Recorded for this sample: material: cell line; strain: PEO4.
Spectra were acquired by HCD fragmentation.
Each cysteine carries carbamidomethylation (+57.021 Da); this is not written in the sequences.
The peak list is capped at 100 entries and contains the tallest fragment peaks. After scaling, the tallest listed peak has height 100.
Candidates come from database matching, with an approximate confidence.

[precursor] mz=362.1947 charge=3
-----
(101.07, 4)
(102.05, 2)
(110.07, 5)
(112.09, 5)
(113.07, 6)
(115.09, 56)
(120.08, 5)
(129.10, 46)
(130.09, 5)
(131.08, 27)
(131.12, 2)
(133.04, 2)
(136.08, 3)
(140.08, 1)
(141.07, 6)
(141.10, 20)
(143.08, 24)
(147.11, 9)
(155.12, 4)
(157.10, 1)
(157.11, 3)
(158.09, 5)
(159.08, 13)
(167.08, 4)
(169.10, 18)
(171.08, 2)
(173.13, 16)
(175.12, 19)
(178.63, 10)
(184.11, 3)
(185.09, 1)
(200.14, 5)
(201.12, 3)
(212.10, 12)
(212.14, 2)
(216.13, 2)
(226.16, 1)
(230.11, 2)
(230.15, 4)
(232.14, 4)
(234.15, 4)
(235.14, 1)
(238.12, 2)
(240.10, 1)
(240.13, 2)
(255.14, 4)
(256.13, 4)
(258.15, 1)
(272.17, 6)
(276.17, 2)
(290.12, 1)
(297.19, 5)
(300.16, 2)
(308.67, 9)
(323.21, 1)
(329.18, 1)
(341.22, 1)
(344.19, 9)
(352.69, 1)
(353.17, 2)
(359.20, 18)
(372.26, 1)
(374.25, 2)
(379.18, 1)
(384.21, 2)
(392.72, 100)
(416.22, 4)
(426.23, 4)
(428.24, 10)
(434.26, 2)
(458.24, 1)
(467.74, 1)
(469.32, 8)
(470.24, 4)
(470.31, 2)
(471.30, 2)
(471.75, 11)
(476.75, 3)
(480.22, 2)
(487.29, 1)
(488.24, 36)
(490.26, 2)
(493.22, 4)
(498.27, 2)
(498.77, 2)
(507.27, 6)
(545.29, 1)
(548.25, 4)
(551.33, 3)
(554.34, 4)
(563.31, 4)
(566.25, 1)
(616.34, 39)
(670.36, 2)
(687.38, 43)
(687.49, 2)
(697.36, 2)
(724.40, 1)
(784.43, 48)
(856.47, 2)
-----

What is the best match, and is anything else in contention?
AASAPAKESPR, probability 99%

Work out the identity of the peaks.
392.72: y7^2
115.09: a2
784.43: y7
687.38: y6
616.34: y5
488.24: y4
131.08: internal AS-CO
143.08: b2
141.10: internal AP-CO
175.12: y1
169.10: internal AP
359.20: y3
159.08: internal AS
212.10: b3-H2O
471.75: y9^2
428.24: y8^2
308.67: y5^2
344.19: y6^2
507.27: y10^2
141.07: internal AS-H2O
272.17: y2
112.09: imm. R-NH3
200.14: internal AK
297.19: internal PAK
158.09: y1-NH3
167.08: internal SP-H2O
470.24: y4-H2O
426.23: internal PAKE
256.13: internal SAP
230.15: internal KE-CO
255.14: y2-NH3
157.11: y1-H2O
498.77: y10-H2O^2 iso1
238.12: internal SAP-H2O
300.16: y5-NH3^2
240.13: internal APA
102.05: imm. E
498.27: y10-H2O^2
230.11: b3
670.36: y6-NH3
185.09: internal SP
258.15: internal KE
329.18: internal AKE
157.10: internal SP-CO